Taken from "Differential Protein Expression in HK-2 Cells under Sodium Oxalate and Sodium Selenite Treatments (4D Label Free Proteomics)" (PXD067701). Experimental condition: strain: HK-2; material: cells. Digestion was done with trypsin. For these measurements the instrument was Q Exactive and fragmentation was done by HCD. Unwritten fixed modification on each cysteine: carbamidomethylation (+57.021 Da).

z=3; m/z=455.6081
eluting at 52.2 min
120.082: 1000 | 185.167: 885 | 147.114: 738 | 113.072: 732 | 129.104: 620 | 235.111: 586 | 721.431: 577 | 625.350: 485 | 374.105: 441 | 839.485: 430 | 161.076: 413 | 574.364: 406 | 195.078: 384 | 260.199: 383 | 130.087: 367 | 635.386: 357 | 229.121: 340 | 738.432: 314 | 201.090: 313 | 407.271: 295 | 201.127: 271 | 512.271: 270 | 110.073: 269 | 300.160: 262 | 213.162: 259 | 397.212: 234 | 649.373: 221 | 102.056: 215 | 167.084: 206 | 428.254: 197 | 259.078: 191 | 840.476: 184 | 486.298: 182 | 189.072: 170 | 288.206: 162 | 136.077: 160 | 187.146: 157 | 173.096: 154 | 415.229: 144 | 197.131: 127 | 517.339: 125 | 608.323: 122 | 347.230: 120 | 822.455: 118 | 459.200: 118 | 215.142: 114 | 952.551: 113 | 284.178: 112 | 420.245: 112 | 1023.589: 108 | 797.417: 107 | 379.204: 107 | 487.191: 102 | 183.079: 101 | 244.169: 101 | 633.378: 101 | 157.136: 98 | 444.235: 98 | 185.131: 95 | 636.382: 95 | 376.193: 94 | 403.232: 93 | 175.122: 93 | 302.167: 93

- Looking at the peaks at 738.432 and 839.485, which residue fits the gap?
  That is a gap of 101.053, so it matches threonine (T) (residue mass 101.048).

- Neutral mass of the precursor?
  1363.802 Da. Working: subtract the proton mass 1.00728 from the m/z, then multiply by 3.

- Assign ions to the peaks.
  y1	147.11
y2	284.18
y5	625.35
y6	738.43
y7	839.49
y7++	420.25
b2	213.16
y1-H2O	129.10
y1-NH3	130.09
y5-NH3	608.32
y7-NH3	822.46
a2	185.17
internal-VEA	300.16
immonium E	102.06
immonium H	110.07

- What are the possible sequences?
  IVEALTLLNNHK (prob. 0.99)

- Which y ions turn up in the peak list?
  y1, y2, y5, y6 and y7.

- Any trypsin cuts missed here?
  No.